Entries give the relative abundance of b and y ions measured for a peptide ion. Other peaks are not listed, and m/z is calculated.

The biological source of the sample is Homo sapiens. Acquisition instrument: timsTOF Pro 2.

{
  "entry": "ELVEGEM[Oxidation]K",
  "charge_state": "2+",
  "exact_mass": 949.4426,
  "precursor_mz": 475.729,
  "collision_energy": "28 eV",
  "Mz": [243.134, 294.148, 480.212, 609.255, 708.323],
  "h": [75, 100, 30, 39, 62],
  "ann": ["b2", "y2", "y4", "y5", "y6"]
}

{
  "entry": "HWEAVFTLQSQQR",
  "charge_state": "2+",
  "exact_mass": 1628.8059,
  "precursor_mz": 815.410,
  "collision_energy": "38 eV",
  "Mz": [324.146, 453.188, 518.268, 524.225, 623.294, 646.327, 759.411, 860.458, 871.410, 1007.527, 1177.632],
  "h": [96, 45, 51, 57, 47, 55, 21, 47, 100, 57, 23],
  "ann": ["b2", "b3", "y4", "b4", "b5", "y5", "y6", "y7", "b7", "y8", "y10"]
}

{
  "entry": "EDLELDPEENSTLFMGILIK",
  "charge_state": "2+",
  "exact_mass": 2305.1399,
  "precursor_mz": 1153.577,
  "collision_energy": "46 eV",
  "Mz": [358.161, 487.203, 543.386, 600.288, 715.314],
  "h": [100, 88, 79, 18, 84],
  "ann": ["b3", "b4", "y5", "b5", "b6"]
}

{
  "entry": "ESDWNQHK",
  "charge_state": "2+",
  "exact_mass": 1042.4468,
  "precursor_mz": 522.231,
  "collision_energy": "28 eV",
  "Mz": [284.172, 332.109, 412.230, 518.188, 526.273, 712.353, 827.379, 897.349, 914.411],
  "h": [30, 61, 32, 25, 100, 58, 41, 40, 11],
  "ann": ["y2", "b3", "y3", "b4", "y4", "y5", "y6", "b7", "y7"]
}

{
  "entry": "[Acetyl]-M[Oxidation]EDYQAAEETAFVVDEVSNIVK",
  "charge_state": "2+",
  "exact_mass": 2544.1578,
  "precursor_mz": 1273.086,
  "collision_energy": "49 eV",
  "Mz": [359.265, 434.123, 473.308, 560.340, 597.186, 725.245, 796.282, 867.319, 903.478, 996.362, 1002.547, 1319.721],
  "h": [71, 36, 30, 56, 61, 14, 100, 47, 50, 57, 63, 33],
  "ann": ["y3", "b3", "y4", "y5", "b4", "b5", "b6", "b7", "y8", "b8", "y9", "y12"]
}

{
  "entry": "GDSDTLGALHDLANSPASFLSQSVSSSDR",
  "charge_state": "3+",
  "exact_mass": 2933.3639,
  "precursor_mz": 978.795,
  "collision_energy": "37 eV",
  "Mz": [377.178, 464.210, 476.162, 551.242, 589.246, 650.310, 650.312, 717.305, 734.339, 734.357, 737.342, 777.873, 818.384, 830.389, 834.895, 861.900, 865.401, 870.413, 935.434, 952.433, 967.448, 984.469, 991.976, 1035.492, 1065.517, 1299.618],
  "h": [75, 70, 58, 88, 38, 81, 36, 68, 85, 97, 68, 78, 48, 100, 68, 52, 58, 87, 59, 33, 78, 65, 16, 62, 38, 33],
  "ann": ["y3", "y4", "b5", "y5", "b6", "y6", "y12^2", "b8", "b15^2", "y14^2", "y7", "y15^2", "b17^2", "b9", "y16^2", "b18^2", "y8", "y17^2", "b19^2", "y9", "b10", "y19^2", "b20^2", "b21^2", "y10", "y12"]
}

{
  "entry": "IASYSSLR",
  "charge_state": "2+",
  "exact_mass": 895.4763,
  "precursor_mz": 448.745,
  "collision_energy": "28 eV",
  "Mz": [288.203, 375.235, 462.267, 609.288, 625.330, 712.362, 722.372, 783.400],
  "h": [25, 19, 49, 10, 34, 100, 9, 71],
  "ann": ["y2", "y3", "y4", "b6", "y5", "y6", "b7", "y7"]
}

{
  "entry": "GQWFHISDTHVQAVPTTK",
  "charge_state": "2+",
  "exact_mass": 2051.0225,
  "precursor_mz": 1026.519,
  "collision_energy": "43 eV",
  "Mz": [446.261, 616.366, 971.437, 1283.659, 1396.743],
  "h": [100, 96, 96, 40, 40],
  "ann": ["y4", "y6", "b8", "y12", "y13"]
}

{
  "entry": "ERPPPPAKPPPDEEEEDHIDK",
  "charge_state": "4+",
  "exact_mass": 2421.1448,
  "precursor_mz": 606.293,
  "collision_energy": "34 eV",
  "Mz": [240.632, 262.140, 286.151, 375.224, 378.680, 383.204, 443.201, 480.257, 485.777, 507.722, 512.283, 534.303, 577.309, 627.310, 629.757, 640.343, 674.362, 678.284, 704.865, 726.810, 745.399, 756.352, 769.386, 775.336, 839.384, 873.494, 885.395],
  "h": [33, 48, 34, 19, 48, 100, 42, 27, 67, 44, 36, 37, 32, 33, 50, 33, 20, 33, 30, 58, 44, 21, 44, 30, 38, 7, 26],
  "ann": ["b4^2", "y2", "b2", "y3", "y6^2", "b3", "y7^2", "b4", "b9^2", "y8^2", "y4", "b10^2", "b5", "y5", "y10^2", "b12^2", "b6", "y11^2", "b13^2", "y12^2", "b7", "y6", "b14^2", "y13^2", "y14^2", "b8", "y7"]
}